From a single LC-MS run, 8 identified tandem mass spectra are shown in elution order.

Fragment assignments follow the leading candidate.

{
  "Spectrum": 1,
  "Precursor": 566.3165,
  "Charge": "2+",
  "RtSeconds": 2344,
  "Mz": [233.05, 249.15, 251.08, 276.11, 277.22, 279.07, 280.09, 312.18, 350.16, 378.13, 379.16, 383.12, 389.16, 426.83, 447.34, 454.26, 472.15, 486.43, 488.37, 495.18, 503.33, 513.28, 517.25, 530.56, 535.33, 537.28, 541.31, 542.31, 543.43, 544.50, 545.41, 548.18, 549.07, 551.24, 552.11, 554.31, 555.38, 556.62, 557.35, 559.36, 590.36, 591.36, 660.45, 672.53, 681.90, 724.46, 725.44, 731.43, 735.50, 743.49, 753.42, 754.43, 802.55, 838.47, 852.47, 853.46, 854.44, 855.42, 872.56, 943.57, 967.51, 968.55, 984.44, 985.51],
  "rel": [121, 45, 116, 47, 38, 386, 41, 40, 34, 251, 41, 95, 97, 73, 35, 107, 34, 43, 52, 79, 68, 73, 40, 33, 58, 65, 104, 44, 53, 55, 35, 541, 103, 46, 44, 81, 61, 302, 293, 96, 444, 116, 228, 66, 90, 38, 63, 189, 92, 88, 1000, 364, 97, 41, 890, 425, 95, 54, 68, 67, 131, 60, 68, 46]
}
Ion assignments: 276.11: y2 +EK; 389.16: y3 +I; 488.37: y4 +V; 559.36: y5 +A; 660.45: y6 +T; 731.43: y7 +A; 802.55: y8 +A; 472.15: b5; 743.49: b8 +TAV; 541.31: y5-H2O; 312.18: b3-H2O; 383.12: b4-H2O; 454.26: b5-H2O; 725.44: b8-H2O; 838.47: b9-H2O; 967.51: b10-H2O; 557.35: prec-H2O^2; 968.55: b10-H2O 13C
Peptide: ESLAATAVIEK, probability 0.99
Calculated monoisotopic mass: 1130.6183 Da
Mass error: +0.1 ppm
Backbone bonds with an ion: 7 of 10
Protein's organism: Butyrivibrio fibrisolvens

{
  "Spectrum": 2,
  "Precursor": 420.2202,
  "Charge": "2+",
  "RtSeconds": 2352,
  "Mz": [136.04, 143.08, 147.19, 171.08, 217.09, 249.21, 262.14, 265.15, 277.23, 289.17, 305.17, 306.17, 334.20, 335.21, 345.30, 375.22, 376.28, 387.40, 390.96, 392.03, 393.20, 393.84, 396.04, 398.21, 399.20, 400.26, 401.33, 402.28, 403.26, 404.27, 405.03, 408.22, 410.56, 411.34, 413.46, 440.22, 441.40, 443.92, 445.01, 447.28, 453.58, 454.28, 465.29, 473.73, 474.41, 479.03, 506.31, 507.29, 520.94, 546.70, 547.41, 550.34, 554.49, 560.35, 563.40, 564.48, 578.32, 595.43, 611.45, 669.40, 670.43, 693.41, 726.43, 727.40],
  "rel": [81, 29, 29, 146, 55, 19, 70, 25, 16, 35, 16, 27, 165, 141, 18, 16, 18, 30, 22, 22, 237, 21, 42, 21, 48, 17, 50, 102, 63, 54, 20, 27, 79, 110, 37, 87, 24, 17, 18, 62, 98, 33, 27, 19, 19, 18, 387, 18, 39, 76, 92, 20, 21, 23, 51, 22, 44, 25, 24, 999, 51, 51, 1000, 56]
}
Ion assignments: 147.19: y1 +K; 262.14: y2 +D; 393.20: y3 +M; 506.31: y4 +L; 669.40: y5 +Y; 726.43: y6 +G; 171.08: b2 +LG; 334.20: b3 +Y; 447.28: b4 +L; 578.32: b5 +M; 693.41: b6 +D; 560.35: b5-H2O; 143.08: a2; 306.17: a3; 550.34: a5; 411.34: prec-H2O^2; 136.04: Imm-Y; 507.29: y4 13C; 670.43: y5 13C; 727.40: y6 13C
Peptide: LGYLMDK, probability 0.99
Calculated monoisotopic mass: 838.4259 Da
Mass error: -0.0 ppm
Backbone bonds with an ion: 6 of 6
Protein's organism: Butyrivibrio fibrisolvens

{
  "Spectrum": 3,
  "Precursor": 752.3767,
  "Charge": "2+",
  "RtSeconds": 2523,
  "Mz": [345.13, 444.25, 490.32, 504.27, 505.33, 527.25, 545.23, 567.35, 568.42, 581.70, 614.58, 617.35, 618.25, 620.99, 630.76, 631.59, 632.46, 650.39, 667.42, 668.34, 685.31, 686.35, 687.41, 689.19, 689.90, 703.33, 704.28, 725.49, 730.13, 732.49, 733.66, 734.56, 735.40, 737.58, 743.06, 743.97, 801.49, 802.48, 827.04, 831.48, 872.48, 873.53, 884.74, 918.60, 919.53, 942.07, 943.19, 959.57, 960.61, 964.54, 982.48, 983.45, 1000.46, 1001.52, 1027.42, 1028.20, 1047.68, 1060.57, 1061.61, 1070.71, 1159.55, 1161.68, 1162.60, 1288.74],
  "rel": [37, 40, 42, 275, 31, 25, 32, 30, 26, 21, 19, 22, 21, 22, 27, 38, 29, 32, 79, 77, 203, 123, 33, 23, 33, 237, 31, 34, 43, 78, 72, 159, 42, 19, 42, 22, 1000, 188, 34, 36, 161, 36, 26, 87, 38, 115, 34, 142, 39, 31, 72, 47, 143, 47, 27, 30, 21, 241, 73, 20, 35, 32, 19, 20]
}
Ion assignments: 504.27: y4; 617.35: y5 +L; 801.49: y7 +PS; 872.48: y8 +A; 959.57: y9 +S; 1060.57: y10 +T; 1159.55: y11 +V; 1288.74: y12 +E; 345.13: b3 +TNE; 444.25: b4 +V; 545.23: b5 +T; 703.33: b7 +SA; 1000.46: b10 +PSL; 527.25: b5-H2O; 685.31: b7-H2O; 982.48: b10-H2O; 505.33: y4 13C; 802.48: y7 13C; 873.53: y8 13C; 960.61: y9 13C; 1001.52: b10 13C; 1061.61: y10 13C
Peptide: TNEVTSAPSLPMTR, probability 0.99
Calculated monoisotopic mass: 1502.7399 Da
Mass error: -0.7 ppm
Backbone bonds with an ion: 8 of 13
Protein's organism: Butyrivibrio fibrisolvens

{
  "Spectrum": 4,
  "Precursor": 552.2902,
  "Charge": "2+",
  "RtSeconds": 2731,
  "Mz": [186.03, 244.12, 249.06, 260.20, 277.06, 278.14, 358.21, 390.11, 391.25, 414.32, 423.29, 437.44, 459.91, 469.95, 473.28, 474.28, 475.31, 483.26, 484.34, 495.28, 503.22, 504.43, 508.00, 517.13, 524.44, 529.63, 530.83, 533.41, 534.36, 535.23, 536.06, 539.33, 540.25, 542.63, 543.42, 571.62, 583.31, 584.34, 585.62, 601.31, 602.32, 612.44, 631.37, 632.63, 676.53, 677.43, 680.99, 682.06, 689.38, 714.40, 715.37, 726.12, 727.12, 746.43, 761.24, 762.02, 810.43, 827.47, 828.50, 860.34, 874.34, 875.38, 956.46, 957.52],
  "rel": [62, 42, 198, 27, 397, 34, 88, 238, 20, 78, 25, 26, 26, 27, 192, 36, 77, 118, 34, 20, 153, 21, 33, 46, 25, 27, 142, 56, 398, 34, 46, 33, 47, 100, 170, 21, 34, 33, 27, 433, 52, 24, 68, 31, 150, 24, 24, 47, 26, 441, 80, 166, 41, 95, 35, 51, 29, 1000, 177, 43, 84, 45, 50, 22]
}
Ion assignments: 244.12: y2 +PK; 358.21: y3 +N; 473.28: y4 +D; 601.31: y5 +Q; 714.40: y6 +L; 827.47: y7 +L; 956.46: y8 +E; 277.06: b2 +FE; 390.11: b3 +L; 503.22: b4 +L; 631.37: b5 +Q; 746.43: b6 +D; 860.34: b7 +N; 957.52: b8 +P; 583.31: y5-H2O; 810.43: y7-NH3; 249.06: a2; 475.31: a4; 543.42: prec-H2O^2; 391.25: b3 13C; 474.28: y4 13C; 602.32: y5 13C; 715.37: y6 13C; 828.50: y7 13C
Peptide: FELLQDNPK, probability 0.99
Calculated monoisotopic mass: 1102.5659 Da
Mass error: -0.0 ppm
Backbone bonds with an ion: 8 of 8
Protein's organism: Butyrivibrio fibrisolvens

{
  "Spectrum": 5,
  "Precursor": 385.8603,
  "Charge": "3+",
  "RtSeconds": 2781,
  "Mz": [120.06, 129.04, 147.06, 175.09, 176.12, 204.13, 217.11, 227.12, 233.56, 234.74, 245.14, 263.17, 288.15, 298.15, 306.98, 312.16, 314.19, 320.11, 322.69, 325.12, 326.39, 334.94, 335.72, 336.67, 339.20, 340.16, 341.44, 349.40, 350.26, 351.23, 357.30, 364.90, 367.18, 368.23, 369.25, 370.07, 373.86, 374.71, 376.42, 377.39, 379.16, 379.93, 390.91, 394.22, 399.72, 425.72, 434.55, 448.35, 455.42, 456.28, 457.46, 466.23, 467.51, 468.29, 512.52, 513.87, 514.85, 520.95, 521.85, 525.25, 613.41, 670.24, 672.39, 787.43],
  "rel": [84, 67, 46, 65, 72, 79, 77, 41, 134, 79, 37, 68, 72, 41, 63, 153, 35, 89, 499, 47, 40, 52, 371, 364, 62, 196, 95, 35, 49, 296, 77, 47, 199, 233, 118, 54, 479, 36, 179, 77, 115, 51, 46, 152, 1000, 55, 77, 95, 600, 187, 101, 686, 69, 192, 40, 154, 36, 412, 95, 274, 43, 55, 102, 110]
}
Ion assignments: 147.06: y1 +K; 204.13: y2 +G; 351.23: y3 +F; 466.23: y4 +D; 233.56: y4^2; 613.41: y5 +F; 670.24: y6 +G; 335.72: y6^2; 399.72: y7^2 +K; 513.87: y9^2 +DI; 245.14: b2 +ED; 227.12: b2-H2O; 340.16: b3-H2O; 525.25: b5-H2O; 672.39: b6-H2O; 787.43: b7-H2O; 394.22: b7-H2O^2; 217.11: a2; 120.06: Imm-F
Peptide: EDIKGFDFGK, probability 0.99
Calculated monoisotopic mass: 1154.5608 Da
Mass error: -1.5 ppm
Backbone bonds with an ion: 9 of 9
Protein's organism: Butyrivibrio fibrisolvens

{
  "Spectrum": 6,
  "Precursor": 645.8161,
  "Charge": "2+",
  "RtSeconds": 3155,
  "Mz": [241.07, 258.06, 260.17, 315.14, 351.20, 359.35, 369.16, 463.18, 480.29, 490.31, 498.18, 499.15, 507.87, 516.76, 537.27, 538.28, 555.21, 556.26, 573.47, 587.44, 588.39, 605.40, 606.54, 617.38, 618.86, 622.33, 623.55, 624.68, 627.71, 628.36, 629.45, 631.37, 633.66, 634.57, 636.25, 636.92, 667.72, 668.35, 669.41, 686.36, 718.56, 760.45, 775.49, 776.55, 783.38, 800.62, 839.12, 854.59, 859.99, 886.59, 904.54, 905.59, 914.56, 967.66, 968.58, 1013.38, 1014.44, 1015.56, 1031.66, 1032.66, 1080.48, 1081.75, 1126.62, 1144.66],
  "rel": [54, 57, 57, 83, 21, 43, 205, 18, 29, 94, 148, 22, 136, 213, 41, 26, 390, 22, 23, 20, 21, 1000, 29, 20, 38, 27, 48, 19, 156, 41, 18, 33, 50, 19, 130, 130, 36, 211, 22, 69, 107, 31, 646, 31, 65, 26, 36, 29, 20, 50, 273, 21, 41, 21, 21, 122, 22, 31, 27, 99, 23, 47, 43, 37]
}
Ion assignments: 260.17: y2 +LK; 359.35: y3 +V; 490.31: y4 +M; 605.40: y5 +D; 718.56: y6 +I; 775.49: y7 +G; 904.54: y8 +E; 1032.66: y9 +Q; 516.76: y9^2; 686.36: b6; 587.44: y5-H2O; 588.39: y5-NH3; 886.59: y8-H2O; 1015.56: y9-NH3; 507.87: y9-H2O^2; 241.07: b2-H2O; 369.16: b3-H2O; 498.18: b4-H2O; 555.21: b5-H2O; 668.35: b6-H2O; 783.38: b7-H2O; 1013.38: b9-H2O; 1126.62: b10-H2O; 636.92: prec-H2O^2; 606.54: y5 13C; 776.55: y7 13C; 905.59: y8 13C
Peptide: EEQEGIDMVLK, probability 0.99
Calculated monoisotopic mass: 1289.6173 Da
Mass error: +0.3 ppm
Backbone bonds with an ion: 8 of 10
Protein's organism: Butyrivibrio fibrisolvens

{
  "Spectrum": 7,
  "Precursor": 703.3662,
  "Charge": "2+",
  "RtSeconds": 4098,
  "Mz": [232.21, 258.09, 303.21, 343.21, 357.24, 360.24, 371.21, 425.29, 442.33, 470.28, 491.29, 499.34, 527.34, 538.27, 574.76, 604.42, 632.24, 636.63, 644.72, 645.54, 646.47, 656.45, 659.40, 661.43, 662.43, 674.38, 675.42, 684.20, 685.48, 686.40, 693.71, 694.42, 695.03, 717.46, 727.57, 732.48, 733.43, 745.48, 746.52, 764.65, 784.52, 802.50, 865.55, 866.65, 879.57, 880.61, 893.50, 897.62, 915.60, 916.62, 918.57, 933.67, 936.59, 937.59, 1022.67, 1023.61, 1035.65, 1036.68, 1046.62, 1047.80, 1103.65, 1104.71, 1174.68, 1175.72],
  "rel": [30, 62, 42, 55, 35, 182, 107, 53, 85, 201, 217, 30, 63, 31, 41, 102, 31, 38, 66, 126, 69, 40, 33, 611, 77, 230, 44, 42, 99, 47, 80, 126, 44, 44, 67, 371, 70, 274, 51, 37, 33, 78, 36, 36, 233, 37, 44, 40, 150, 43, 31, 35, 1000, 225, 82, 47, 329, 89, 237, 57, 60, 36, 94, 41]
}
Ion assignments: 232.21: y2 +GR; 303.21: y3 +A; 360.24: y4 +G; 491.29: y5 +M; 604.42: y6 +L; 661.43: y7 +G; 732.48: y8 +A; 879.57: y9 +F; 936.59: y10 +G; 1035.65: y11 +V; 258.09: b3 +AGE; 371.21: b4 +I; 470.28: b5 +V; 527.34: b6 +G; 674.38: b7 +F; 745.48: b8 +A; 802.50: b9 +G; 915.60: b10 +L; 1046.62: b11 +M; 1103.65: b12 +G; 1174.68: b13 +A; 918.57: y10-H2O; 656.45: b7-H2O; 727.57: b8-H2O; 784.52: b9-H2O; 897.62: b10-H2O; 442.33: a5; 499.34: a6; 717.46: a8; 694.42: prec-H2O^2; 662.43: y7 13C; 675.42: b7 13C; 733.43: y8 13C; 746.52: b8 13C; 880.61: y9 13C; 916.62: b10 13C; 937.59: y10 13C; 1036.68: y11 13C; 1047.80: b11 13C; 1104.71: b12 13C; 1175.72: b13 13C
Peptide: AGEIVGFAGLMGAGR, probability 0.99
Calculated monoisotopic mass: 1404.7184 Da
Mass error: -0.4 ppm
Backbone bonds with an ion: 11 of 14
Protein's organism: Butyrivibrio fibrisolvens

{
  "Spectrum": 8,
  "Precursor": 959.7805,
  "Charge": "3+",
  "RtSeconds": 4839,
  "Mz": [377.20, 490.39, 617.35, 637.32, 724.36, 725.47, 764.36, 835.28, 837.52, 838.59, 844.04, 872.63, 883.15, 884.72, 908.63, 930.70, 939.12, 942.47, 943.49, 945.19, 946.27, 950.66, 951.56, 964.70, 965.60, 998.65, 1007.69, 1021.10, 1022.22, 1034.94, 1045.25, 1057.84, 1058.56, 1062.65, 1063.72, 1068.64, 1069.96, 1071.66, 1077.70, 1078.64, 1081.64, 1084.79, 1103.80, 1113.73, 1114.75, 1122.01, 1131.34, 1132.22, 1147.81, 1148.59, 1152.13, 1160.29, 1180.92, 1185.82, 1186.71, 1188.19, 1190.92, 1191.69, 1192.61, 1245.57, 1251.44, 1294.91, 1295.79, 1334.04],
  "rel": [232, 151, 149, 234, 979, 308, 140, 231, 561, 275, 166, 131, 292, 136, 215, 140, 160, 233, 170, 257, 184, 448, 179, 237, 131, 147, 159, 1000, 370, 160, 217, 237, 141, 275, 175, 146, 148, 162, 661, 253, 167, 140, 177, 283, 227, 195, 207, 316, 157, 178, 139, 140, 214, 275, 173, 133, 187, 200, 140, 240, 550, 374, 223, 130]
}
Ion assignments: 377.20: y3 +SDR; 490.39: y4 +L; 637.32: y5 +F; 724.36: y6 +S; 837.52: y7 +I; 950.66: y8 +I; 1113.73: y9 +Y; 844.04: y14^2; 908.63: y15^2 +E; 1057.84: y18^2 +ANL; 1131.34: y19^2 +F; 1180.92: y20^2 +V; 1245.57: y21^2 +E; 617.35: b6; 764.36: b7 +F; 1062.65: b10 +ANL; 1191.69: b11 +E; 883.15: b16^2; 964.70: b17^2 +Y; 1021.10: b18^2 +I; 1077.70: b19^2 +I; 1251.44: b22^2 +SFL; 1294.91: b23^2 +S; 1068.64: b19-H2O^2; 1185.82: b21-H2O^2; 725.47: y6 13C; 838.59: y7 13C; 951.56: y8 13C; 1063.72: b10 13C; 1114.75: y9 13C; 1192.61: b11 13C
Peptide: DMAAEVFANLESDDQQYIISFLSDR, probability 0.99
Calculated monoisotopic mass: 2876.3175 Da
Mass error: +0.8 ppm
Backbone bonds with an ion: 14 of 24
Protein's organism: Butyrivibrio fibrisolvens

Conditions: The sample: medium: YCFA medium. Enzyme: trypsin. Frag. method: CID. MS2 resolution: low (0.5 m/z tolerance).